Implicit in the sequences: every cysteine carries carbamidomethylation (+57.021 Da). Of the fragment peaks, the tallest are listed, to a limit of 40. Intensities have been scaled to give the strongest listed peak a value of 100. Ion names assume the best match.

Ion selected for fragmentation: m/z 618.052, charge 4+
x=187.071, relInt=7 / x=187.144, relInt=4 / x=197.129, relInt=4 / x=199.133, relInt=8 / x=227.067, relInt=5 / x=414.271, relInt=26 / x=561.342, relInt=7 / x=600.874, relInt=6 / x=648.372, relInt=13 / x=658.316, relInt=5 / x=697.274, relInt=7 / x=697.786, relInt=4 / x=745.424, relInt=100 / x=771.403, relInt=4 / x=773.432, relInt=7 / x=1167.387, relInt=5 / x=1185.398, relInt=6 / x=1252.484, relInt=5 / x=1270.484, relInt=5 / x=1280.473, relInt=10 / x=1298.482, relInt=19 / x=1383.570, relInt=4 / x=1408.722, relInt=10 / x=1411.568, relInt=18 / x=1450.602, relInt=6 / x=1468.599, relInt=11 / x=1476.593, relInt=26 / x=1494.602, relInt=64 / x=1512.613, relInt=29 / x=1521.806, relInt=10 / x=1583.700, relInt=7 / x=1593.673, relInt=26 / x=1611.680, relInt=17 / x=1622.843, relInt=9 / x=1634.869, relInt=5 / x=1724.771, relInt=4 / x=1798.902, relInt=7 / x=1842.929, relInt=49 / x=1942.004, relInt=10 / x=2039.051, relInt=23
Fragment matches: y4 (414.271), y5 +F (561.342), y6 +S (648.372), y7 +P (745.424), y15 (1622.843), y17 +GY (1842.929), y18 +V (1942.004), y19 +P (2039.051), b11 (1185.398), b12 +L (1298.482), b13 +I (1411.568), b14 +T (1512.613), b15 +V (1611.680), b16 +L (1724.771), b2-H2O (227.067), b11-H2O (1167.387), b12-H2O (1280.473), b14-H2O (1494.602), b15-H2O (1593.673), a12 (1270.484), a13 (1383.570), internal GE (187.071), internal PV (197.129)
Candidate: EDGEPVGYNDALITVLPSFPGIK and a calcium ion in place of two protons (+37.947 Da), position not fixed by the fragments
Posterior probability: 90%
Runners-up: none

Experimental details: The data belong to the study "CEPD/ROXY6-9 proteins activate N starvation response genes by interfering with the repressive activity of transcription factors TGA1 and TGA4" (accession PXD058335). Material from Arabidopsis thaliana was analysed. Experimental condition: strain: Col-0; material: root; treatment: biotin 150 µM, 1 h; extract: streptavidin pull-down of biotinylated proteins. Digestion of the proteins employed trypsin. For these measurements the instrument was Q Exactive HF. Peaks come from MaxQuant's processed lists, in which most multiply charged fragments are given as 1+.